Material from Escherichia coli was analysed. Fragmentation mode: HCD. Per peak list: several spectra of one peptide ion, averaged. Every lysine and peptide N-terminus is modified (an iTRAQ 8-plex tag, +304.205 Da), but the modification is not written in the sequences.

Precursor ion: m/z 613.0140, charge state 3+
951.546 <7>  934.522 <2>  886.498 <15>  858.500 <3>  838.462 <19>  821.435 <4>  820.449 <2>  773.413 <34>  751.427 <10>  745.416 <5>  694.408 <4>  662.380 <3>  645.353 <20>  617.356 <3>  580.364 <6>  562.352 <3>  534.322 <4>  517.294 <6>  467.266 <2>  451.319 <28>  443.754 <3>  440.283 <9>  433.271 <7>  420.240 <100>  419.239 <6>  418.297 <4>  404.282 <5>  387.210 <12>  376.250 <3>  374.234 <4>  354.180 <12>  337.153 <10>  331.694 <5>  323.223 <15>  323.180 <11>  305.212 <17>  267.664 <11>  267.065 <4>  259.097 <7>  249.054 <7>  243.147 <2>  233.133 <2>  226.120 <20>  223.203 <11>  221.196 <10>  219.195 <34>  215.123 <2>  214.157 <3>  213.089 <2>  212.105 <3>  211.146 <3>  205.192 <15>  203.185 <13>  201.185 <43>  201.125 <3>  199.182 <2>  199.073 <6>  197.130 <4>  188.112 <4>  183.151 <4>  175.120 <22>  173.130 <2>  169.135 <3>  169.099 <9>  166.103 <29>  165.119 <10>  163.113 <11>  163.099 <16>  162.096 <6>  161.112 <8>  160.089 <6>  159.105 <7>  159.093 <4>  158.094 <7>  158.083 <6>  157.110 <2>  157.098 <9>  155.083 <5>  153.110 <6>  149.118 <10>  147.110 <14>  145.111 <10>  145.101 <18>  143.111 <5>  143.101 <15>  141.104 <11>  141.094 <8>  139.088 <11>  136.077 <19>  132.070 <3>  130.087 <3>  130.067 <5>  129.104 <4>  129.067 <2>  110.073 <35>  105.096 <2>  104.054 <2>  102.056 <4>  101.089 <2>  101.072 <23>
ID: DPQQIISGNEK
Posterior probability: 0.99
Close rivals: -
Mods: only the fixed ones
Calculated monoisotopic mass: 1836.0203 Da
Explained intensity: 33%
Bond coverage: 10 of 10
Species: Escherichia coli
Order not shown by the fragments: none
Peak annotations:
y1	451.319
y2	580.364
y3	694.408
y4	751.427
y5	838.462
y6	951.546
b1	420.240
b2	517.294
b3	645.353
b4	773.413
b5	886.498
y2-18	562.352
y5-18	820.449
y5-17	821.435
y6-17	934.522
a3	617.356
a4	745.416
a5	858.500
int. PQQ	354.180
int. PQQI	467.266
imm. Q	101.072
imm. E	102.056
intact tag	305.212